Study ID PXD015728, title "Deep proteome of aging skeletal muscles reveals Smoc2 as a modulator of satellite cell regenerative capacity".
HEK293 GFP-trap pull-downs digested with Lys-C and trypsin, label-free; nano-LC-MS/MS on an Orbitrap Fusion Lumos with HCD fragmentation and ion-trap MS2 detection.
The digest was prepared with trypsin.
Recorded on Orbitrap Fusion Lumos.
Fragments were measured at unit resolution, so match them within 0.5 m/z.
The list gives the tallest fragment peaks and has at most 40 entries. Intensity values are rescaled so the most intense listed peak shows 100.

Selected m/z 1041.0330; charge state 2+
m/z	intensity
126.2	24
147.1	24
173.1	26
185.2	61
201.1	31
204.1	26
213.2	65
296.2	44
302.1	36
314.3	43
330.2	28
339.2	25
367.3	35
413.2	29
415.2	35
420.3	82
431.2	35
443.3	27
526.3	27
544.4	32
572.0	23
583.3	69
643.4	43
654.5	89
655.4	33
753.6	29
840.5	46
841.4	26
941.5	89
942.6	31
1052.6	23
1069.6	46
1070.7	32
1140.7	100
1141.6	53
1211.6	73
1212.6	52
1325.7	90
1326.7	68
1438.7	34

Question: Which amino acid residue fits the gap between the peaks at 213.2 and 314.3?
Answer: Here the gap is 101.1, a match for threonine (T) with its residue mass of 101.0.

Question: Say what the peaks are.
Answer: 147.1: y1+, 420.3: y4+, 583.3: y5+, 654.5: y6+, 753.6: y7+, 840.5: y8+, 1069.6: y10+, 1140.7: y11+, 1211.6: y12+, 1325.7: y13+, 1438.7: y14+, 213.2: b2+, 314.3: b3+, 643.4: b6+, 1052.6: y10-NH3+, 526.3: y10-H2O++, 296.2: b3-H2O+, 367.3: b4-H2O+, 185.2: a2+, 941.5: y9+ or b9+, 655.4: y6+ isotope, 841.4: y8+ isotope, 1070.7: y10+ isotope, 1141.6: y11+ isotope, 1212.6: y12+ isotope, 1326.7: y13+ isotope

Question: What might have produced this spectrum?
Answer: VLTAEELNAAQTSVAYGCIK
Probability: 99%

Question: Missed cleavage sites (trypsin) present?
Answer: None.

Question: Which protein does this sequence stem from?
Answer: Arginine--tRNA ligase, cytoplasmic (RARS1, P54136), residues 485 to 504.

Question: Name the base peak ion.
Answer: Assignment for m/z 1140.7: y11+, i.e. the last 11 residues (AQTSVAYGCIK), charge 1+.